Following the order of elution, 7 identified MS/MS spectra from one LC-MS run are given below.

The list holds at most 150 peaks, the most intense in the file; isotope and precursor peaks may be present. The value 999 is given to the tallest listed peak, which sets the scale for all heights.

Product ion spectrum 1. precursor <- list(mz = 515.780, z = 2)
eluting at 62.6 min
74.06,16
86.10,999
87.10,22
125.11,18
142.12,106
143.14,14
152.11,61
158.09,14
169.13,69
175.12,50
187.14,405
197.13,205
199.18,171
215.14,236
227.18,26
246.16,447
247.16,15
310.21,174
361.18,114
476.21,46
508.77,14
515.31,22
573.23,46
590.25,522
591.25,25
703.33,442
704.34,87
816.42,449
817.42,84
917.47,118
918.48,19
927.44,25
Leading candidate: LTLINDDAR, probability 99%
Chemical formula: C43H75N13O16
Precursor neutral mass: 1029.545 Da
Ions assigned: T immonium (74.06); L/I immonium (86.10); L/I immonium M+1 (87.10); y1-NH3+ (158.09); y1+ (175.12); a2+ (187.14); b2-H2O+ (197.13); internal LI-CO (199.18); b2+ (215.14); internal LI (227.18); y2+ (246.16); y2+ M+1 (247.16); b3-H2O+ (310.21); y3+ (361.18); y4+ (476.21); y5-NH3+ (573.23); y5+ (590.25); y5+ M+1 (591.25); y6+ (703.33); y6+ M+1 (704.34); y7+ (816.42); y7+ M+1 (817.42); y8+ (917.47); y8+ M+1 (918.48)

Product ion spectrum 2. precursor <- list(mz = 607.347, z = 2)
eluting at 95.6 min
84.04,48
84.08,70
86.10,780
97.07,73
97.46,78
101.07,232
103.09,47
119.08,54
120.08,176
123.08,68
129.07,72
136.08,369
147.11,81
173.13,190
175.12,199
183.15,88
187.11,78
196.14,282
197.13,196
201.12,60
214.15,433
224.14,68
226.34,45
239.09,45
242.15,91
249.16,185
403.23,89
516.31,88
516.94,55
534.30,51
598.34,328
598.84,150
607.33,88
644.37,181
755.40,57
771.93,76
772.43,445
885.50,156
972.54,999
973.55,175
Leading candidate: QISIQQLVER, probability 99%
Chemical formula: C52H92N16O17
Protein match: Queuine tRNA-ribosyltransferase catalytic subunit 1 (CHLRE_12g558400v5, A0A2K3D5N3)
Location: 214-223
Precursor neutral mass: 1212.679 Da
Ions assigned: E-H2O immonium (84.04); L/I immonium (86.10); a1+ (101.07); internal IS-CO (173.13); y1+ (175.12); internal IS (201.12); a2+ (214.15); b2-H2O+ (224.14); b2+ (242.15); y3+ (403.23); y4+ (516.31); precursor-H2O++ (598.34); precursor-H2O++ M+1 (598.84); y5+ (644.37); y6-NH3+ (755.40); y6+ (772.43); y7+ (885.50); y8+ (972.54); y8+ M+1 (973.55)

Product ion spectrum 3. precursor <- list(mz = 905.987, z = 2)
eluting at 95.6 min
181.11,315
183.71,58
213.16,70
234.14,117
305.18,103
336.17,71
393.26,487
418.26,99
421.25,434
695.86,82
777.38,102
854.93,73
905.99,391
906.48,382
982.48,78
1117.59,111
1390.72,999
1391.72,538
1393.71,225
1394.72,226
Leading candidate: IVAHPGLSENVFEIASK, probability 90%
Chemical formula: C82H131N21O25
Protein match: Uncharacterized protein (CHLRE_04g213250v5, A0A2K3DTW7)
Location: 313-329
Precursor neutral mass: 1809.959 Da
Ions assigned: b2+ (213.16); y2+ (234.14); y3+ (305.18); a4+ (393.26); y4+ (418.26); b4+ (421.25); y13++ (695.86); precursor++ (905.99); precursor++ M+1 (906.48); b11+ (1117.59); y13+ (1390.72); y13+ M+1 (1391.72); b13+ (1393.71); b13+ M+1 (1394.72)

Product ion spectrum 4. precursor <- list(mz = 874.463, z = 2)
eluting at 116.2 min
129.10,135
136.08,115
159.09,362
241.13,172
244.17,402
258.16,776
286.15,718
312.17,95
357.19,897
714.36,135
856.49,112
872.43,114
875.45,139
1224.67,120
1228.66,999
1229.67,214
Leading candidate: WVAYPFQNNISALPK, probability 90%
Chemical formula: C84H122N20O21
Precursor neutral mass: 1746.911 Da
Ions assigned: y1-H2O+ (129.10); Y immonium (136.08); W immonium (159.09); y2+ (244.17); a2+ (258.16); b2+ (286.15); b3+ (357.19); internal PFQNNI (714.36); y8+ (856.49); y11+ (1228.66); y11+ M+1 (1229.67)

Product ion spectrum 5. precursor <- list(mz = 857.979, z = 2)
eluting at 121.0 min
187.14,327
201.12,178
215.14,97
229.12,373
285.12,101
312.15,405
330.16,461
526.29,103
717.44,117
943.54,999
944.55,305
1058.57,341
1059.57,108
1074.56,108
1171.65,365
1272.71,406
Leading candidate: VETITLDPEATLATLK, probability 90%
Chemical formula: C76H131N17O27
Protein match: ubiquitinyl hydrolase 1 (CHLRE_02g117850v5, A0A2K3E3G0)
Location: 191-206
Precursor neutral mass: 1713.943 Da
Ions assigned: internal TI-CO (187.14); a2+ (201.12); internal TI (215.14); b2+ (229.12); b3-H2O+ (312.15); b3+ (330.16); b5-H2O+ (526.29); y7+ (717.44); y9+ (943.54); y9+ M+1 (944.55); y10+ (1058.57); y10+ M+1 (1059.57); y11+ (1171.65); y12+ (1272.71)

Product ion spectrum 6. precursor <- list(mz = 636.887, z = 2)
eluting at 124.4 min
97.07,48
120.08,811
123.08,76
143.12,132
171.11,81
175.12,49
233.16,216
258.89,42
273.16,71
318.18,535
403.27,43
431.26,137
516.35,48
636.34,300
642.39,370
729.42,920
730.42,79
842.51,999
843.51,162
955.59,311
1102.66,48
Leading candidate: GLFIISPTGVLR, probability 99%
Chemical formula: C60H101N15O15
Protein match: Peroxiredoxin (CHLRE_02g114600v5, A8I2V3)
Location: 128-139
Precursor neutral mass: 1271.759 Da
Ions assigned: F immonium (120.08); a2+ (143.12); b2+ (171.11); y1+ (175.12); b3+ (318.18); a4+ (403.27); b4+ (431.26); y6+ (642.39); y7+ (729.42); y7+ M+1 (730.42); y8+ (842.51); y8+ M+1 (843.51); y9+ (955.59); y10+ (1102.66)

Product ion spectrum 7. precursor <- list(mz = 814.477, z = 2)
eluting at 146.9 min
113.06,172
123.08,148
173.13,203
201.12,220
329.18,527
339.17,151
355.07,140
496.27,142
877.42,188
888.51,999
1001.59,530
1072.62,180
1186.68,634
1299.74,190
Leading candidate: TVQLNALGSLTELLR, probability 90%
Chemical formula: C71H126N20O23
Protein match: Vacuolar protein 8 (CHLRE_01g032000v5, A0A2K3E6S2)
Location: 115-129
Precursor neutral mass: 1626.939 Da
Ions assigned: a2+ (173.13); b2+ (201.12); b3+ (329.18); y8+ (888.51); y9+ (1001.59); y10+ (1072.62); y11+ (1186.68); y12+ (1299.74)

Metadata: This sample is of Chlamydomonas reinhardtii origin. Sample details: material: soluble secretome of mating gametes; extract: SDS-PAGE gel slice, tryptic digest. The digestion used trypsin. Which instrument? Orbitrap Fusion.